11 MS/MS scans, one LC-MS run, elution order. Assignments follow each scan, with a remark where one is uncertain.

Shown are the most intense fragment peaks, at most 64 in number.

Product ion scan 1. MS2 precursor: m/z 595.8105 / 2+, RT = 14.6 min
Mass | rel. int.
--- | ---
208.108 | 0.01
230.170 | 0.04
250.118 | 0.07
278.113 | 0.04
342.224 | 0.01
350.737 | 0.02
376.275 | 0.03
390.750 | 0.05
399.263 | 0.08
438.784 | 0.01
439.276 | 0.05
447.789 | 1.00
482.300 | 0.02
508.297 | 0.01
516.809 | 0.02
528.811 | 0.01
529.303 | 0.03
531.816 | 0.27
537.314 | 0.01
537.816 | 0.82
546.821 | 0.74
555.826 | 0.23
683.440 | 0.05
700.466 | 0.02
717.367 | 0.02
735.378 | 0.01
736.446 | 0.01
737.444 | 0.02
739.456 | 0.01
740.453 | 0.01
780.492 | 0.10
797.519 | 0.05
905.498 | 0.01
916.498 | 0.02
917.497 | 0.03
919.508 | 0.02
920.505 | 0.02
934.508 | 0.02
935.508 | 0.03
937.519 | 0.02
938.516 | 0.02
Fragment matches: y1 (376.275), y4 (700.466), y4^2 (350.737), y5 (797.519), y5^2 (399.263), y6^2 (447.789), y4-17 (683.440), y4-17^2 (342.224), y5-17 (780.492), y5-17^2 (390.750), y6-17^2 (439.276), y7-98^2 (482.300), b7-98 (717.367), parent-98^2 (546.821), tag ion (230.170)
Best match: (ac)-SS(ph)PPPARK(tmt) (low)

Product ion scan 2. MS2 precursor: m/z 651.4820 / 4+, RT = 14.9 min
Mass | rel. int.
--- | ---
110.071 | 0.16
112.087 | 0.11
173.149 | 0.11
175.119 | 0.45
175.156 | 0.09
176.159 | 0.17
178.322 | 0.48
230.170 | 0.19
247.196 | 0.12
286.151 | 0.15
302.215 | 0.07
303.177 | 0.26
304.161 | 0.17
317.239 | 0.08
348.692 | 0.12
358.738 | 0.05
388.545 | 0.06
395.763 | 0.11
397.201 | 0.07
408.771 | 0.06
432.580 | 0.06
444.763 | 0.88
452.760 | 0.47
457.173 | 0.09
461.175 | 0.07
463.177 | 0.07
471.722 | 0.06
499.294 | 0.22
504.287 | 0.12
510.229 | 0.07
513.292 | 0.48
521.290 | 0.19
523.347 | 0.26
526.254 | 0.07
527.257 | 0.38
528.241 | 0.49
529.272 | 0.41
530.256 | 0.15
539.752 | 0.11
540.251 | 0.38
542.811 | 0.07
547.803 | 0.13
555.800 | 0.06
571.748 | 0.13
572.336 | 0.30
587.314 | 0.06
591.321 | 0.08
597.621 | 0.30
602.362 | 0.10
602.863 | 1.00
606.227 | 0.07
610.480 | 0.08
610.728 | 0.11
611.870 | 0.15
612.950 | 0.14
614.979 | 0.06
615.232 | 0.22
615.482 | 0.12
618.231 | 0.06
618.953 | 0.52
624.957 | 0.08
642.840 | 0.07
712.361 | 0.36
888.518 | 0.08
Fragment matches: no ion series assigned
Best match: no reliable match

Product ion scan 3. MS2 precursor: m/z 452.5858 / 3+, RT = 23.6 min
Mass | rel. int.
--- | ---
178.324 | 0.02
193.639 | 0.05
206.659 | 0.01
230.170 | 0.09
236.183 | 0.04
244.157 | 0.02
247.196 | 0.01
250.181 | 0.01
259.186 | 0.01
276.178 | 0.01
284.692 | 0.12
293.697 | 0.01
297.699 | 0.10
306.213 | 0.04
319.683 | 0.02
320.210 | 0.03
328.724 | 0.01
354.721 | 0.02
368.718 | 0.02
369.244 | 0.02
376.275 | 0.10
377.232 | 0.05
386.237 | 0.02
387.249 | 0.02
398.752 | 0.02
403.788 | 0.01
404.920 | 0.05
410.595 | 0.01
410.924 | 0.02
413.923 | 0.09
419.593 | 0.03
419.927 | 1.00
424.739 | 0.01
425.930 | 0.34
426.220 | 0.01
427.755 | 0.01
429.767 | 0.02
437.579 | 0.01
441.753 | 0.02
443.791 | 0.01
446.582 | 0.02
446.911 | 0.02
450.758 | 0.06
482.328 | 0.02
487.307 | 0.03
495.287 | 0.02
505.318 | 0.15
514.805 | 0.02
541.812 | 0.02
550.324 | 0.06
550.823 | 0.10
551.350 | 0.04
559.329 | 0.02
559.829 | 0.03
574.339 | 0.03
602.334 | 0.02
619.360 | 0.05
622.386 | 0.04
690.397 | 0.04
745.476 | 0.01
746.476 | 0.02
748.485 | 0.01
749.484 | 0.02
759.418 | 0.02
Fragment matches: y1 (376.275), y2 (505.318), y4 (690.397), b1^2 (193.639), b2^2 (250.181), b5^2 (426.220), y2-18 (487.307), y2-18^2 (244.157), y3-17 (559.329), y5-98 (759.418), b2-17 (482.328), b3-98^2 (284.692), b5-98^2 (377.232), b6-98^2 (441.753), parent-98^3 (419.927), parent-18^3 (446.582), parent-17^3 (446.911), tag ion (230.170)
Best match: (tmt)-RLS(ph)NAEK(tmt) (moderate); (tmt)-RLS(ph)ANEK(tmt) (very low)
Two adjacent residues could be the other way round.

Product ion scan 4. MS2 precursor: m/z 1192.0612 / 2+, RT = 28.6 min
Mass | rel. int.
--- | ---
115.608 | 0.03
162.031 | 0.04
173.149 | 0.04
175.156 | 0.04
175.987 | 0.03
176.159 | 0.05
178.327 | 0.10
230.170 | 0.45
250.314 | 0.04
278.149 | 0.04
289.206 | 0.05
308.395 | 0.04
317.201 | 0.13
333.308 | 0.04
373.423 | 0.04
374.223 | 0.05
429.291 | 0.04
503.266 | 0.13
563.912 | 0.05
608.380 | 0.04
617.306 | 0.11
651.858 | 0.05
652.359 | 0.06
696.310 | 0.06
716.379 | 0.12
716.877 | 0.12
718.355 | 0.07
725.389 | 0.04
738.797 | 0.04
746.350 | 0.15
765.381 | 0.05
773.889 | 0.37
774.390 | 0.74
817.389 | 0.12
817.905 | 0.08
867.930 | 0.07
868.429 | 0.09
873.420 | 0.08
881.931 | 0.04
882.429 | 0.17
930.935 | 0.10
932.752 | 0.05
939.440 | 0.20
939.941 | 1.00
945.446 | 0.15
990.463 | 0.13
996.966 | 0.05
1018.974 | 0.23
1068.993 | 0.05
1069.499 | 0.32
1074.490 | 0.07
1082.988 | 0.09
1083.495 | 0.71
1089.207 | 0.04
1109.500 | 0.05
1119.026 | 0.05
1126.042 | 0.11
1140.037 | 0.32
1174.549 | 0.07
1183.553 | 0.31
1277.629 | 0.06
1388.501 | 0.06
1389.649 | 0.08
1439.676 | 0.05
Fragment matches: no ion series assigned
Best match: none found

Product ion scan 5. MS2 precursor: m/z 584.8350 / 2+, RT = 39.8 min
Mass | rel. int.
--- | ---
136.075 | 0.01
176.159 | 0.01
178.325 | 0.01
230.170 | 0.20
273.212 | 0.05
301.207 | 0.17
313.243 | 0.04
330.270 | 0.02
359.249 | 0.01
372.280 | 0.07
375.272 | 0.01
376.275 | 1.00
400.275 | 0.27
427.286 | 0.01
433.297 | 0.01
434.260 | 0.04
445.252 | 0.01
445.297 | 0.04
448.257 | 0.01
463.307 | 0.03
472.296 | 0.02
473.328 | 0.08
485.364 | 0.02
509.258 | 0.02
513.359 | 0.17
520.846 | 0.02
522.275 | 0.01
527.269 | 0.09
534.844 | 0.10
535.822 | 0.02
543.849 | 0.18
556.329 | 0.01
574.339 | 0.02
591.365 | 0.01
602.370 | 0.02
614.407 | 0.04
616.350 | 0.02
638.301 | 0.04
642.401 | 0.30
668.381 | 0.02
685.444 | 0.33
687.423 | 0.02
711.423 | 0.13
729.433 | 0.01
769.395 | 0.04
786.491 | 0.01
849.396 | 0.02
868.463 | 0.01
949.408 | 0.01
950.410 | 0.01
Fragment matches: no ion series assigned
Best match: not identified

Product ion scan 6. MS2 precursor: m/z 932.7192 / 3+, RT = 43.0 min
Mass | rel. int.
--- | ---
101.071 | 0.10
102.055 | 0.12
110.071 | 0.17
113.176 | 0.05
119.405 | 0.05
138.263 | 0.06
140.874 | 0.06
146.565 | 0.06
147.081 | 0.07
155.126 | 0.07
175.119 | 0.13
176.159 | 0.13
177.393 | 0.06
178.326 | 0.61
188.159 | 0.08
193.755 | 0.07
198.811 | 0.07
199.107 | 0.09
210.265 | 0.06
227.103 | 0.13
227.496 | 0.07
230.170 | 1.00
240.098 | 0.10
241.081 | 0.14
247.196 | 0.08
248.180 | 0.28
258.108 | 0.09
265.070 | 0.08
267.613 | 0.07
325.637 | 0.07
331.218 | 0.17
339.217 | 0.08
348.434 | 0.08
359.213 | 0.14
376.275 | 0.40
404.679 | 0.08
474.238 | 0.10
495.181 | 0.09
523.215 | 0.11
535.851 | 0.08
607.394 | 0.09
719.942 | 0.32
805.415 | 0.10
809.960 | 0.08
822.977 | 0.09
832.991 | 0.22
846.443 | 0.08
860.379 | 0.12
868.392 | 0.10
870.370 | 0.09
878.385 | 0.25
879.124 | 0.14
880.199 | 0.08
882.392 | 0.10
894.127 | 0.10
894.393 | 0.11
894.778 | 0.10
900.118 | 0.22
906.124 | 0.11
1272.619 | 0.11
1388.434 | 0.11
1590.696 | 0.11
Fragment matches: no ion series assigned
Best match: unknown

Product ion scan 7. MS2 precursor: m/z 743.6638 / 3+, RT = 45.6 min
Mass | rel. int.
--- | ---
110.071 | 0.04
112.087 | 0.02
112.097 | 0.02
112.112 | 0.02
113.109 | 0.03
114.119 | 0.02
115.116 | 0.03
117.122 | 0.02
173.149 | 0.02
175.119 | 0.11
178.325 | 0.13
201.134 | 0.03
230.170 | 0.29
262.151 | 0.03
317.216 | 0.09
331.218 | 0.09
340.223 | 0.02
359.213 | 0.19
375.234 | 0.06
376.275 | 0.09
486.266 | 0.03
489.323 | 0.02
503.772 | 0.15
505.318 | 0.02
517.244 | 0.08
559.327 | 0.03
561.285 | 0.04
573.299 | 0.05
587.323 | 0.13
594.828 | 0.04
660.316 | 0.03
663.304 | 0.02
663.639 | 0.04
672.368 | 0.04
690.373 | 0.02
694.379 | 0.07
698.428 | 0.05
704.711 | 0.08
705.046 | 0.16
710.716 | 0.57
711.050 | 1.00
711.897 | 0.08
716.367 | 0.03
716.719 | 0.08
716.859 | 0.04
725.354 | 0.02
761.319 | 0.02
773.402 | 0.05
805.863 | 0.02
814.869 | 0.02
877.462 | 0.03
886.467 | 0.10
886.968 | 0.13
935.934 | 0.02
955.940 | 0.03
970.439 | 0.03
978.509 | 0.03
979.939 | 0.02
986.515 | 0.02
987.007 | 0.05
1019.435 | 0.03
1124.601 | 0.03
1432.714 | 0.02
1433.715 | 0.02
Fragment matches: no ion series assigned
Best match: unassigned

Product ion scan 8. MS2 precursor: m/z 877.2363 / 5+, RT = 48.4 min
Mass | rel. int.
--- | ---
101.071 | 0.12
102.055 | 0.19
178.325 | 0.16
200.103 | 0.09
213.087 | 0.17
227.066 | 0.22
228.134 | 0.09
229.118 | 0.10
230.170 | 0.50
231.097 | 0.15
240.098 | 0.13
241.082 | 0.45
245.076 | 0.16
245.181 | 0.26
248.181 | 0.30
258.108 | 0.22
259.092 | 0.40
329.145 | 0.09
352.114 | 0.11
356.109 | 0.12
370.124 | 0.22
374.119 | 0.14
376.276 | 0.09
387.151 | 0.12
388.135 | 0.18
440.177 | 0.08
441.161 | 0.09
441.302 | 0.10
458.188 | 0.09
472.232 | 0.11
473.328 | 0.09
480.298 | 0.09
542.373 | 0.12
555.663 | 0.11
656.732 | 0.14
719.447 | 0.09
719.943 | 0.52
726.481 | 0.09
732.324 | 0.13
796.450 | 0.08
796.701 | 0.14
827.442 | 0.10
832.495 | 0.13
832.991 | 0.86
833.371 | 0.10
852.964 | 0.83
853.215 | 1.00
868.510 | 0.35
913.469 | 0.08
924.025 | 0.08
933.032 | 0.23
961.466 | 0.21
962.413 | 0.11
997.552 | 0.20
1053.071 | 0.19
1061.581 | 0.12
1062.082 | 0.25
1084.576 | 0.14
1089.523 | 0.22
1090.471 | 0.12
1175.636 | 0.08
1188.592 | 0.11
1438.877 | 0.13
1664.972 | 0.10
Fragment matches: no ion series assigned
Best match: none found

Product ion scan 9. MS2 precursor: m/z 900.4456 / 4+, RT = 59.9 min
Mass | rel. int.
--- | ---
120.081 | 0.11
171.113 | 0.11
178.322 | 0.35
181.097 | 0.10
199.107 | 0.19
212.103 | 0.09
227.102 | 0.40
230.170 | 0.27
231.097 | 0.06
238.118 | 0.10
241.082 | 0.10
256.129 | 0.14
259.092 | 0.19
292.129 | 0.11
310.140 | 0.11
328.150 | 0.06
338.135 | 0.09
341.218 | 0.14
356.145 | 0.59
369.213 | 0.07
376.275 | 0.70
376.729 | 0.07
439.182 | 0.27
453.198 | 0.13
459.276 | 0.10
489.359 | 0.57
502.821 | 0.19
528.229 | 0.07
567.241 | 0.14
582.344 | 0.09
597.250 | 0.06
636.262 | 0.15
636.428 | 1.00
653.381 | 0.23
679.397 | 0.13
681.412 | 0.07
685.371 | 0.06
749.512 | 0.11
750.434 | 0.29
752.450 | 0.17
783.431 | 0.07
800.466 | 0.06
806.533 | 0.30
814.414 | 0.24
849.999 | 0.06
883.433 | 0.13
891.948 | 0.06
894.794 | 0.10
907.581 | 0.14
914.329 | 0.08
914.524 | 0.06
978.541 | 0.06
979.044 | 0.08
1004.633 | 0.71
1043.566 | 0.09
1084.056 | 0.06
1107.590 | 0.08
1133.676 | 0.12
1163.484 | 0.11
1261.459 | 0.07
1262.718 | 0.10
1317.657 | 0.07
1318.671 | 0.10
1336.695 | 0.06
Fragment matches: no ion series assigned
Best match: unassigned

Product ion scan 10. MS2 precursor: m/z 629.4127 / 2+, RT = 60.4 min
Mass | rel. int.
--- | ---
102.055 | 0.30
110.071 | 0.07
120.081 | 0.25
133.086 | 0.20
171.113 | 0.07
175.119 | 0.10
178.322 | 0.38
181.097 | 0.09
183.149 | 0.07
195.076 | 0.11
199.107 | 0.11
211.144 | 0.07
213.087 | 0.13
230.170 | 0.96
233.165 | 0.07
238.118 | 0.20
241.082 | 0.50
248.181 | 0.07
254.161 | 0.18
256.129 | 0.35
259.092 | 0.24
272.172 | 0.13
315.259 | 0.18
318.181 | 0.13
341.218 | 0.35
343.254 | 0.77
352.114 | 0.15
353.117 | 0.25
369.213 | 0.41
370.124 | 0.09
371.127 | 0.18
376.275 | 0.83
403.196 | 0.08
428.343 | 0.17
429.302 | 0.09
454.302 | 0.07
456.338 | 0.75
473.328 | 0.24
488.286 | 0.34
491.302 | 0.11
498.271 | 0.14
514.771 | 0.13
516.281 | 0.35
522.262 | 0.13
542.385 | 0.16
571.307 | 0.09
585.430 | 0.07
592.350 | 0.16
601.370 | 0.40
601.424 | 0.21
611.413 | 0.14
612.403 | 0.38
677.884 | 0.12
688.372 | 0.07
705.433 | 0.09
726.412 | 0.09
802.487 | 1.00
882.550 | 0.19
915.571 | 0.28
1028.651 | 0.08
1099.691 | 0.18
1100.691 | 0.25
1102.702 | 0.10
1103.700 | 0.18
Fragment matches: y1 (376.275), y2 (491.302), y3 (592.350), y4 (705.433), y5 (802.487), y6 (915.571), b1 (343.254), b2 (456.338), b6 (882.550), a1 (315.259), a2 (428.343), tag ion (230.170)
Best match: (tmt)-LLPLTDK(tmt) (high)
Explained intensity: 37% | Bond coverage: 6 of 6

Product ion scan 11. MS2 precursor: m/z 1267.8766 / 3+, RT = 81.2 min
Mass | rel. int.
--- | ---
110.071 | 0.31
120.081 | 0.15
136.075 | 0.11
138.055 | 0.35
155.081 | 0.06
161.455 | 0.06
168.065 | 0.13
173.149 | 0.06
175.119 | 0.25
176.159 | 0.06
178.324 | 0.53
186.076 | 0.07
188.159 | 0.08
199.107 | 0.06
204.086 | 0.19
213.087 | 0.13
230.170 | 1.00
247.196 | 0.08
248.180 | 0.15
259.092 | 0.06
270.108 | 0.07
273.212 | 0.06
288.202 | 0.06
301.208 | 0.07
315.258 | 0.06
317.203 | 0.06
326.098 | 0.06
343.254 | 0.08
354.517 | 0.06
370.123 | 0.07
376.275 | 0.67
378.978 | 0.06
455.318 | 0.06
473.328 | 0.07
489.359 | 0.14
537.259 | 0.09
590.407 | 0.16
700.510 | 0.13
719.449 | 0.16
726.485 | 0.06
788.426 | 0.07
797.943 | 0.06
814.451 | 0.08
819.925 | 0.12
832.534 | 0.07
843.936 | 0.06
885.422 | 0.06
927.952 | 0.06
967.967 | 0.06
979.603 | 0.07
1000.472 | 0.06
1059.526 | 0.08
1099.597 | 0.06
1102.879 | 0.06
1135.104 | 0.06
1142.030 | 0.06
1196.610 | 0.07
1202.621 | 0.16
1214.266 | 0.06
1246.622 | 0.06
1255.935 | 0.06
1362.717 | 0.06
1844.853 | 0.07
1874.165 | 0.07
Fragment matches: no ion series assigned
Best match: unidentified

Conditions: The biological material was derived from Mus musculus. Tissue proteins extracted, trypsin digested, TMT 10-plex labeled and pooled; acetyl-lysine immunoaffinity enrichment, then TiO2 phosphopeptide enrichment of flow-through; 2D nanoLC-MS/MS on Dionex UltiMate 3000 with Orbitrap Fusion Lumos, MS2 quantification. The sample: strain: C57BL/6J; material: quadriceps muscle; extract: TiO2 phosphopeptide enrichment (acetyl-lysine flow-through); sex: female; mixed groups: young, aged, aged + Corylin, pooled reference. enzyme=trypsin. Data were collected on Orbitrap Fusion Lumos.